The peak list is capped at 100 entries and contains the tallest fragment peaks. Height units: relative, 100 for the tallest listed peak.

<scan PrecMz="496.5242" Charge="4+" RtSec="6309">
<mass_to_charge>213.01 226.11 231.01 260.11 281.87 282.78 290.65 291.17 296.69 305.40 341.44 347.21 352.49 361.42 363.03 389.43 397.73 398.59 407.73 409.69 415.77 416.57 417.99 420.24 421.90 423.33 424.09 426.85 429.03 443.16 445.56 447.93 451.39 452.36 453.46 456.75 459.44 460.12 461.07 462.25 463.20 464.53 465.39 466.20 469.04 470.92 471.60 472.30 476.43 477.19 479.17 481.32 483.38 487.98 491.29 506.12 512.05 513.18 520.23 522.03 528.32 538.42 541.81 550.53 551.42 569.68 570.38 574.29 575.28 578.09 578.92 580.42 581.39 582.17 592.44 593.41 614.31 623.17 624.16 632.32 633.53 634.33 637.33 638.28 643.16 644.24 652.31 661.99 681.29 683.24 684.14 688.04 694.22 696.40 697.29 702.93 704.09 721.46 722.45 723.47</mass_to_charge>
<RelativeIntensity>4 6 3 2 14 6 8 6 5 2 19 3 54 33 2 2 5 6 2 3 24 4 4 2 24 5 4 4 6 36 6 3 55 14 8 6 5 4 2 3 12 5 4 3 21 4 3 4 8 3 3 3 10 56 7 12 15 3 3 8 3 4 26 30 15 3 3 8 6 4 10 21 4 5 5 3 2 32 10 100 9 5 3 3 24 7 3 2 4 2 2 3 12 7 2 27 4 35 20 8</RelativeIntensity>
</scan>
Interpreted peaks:
m/z 341.44: y3++
m/z 451.39: y1
m/z 452.36: y1 13C
m/z 491.29: b1
m/z 522.03: y6++
m/z 550.53: y7++
m/z 574.29: b2-H2O
m/z 580.42: y2
m/z 581.39: y2 13C
m/z 592.44: b2
m/z 632.32: y8++
m/z 721.46: b3
m/z 722.45: b3 13C
Proposed peptide: (+304.21)-WTEYGLTFTEK(+304.21)
Estimated confidence: secure, 99%
Could also be: n/a
Share of listed intensity explained: 31%
Backbone bonds with an ion: 8 of 10
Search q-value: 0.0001
Protein match: Non-selective voltage-gated ion channel VDAC1 (Vdac1, Q60932)
Residues: 77-87
Species: Mus musculus
Observed mass: 1982.068 Da
Order not fixed by the main ion series: L6-F8

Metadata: Origin (species): Mus musculus. Proteomics part of a multi-omics study of retinal aging across nine genetically diverse mouse strains (C57BL/6J, 129S1/SvImJ, NZO/HlLtJ, WSB/EiJ, CAST/EiJ, PWK/PhJ, NOD/ShiLtJ, A/J, BALB/cJ) at 4, 12 and 18+ months in both sexes. Retinal samples were randomized into TMTpro 16-plex multiplexes with a pooled carrier channel, so each run mixes strains and ages. Half retinas extracted in methanol:acetonitrile:water, protein pellets resolubilized, reduced, alkylated, trypsin digested, C18 cleaned, TMTpro 16-plex labelled with pooled carrier; nanoLC 180 min on Orbitrap Eclipse with FAIMS, SPS MS3 real-time search, positive mode. The sample: material: retina; mixed conditions: nine mouse strains at 4, 12 and 18 months, both sexes, plus pooled carrier channel. The peptides come from proteins digested with trypsin. Setup: Orbitrap Eclipse, CID. Expect fragment mass errors of up to 0.5 m/z.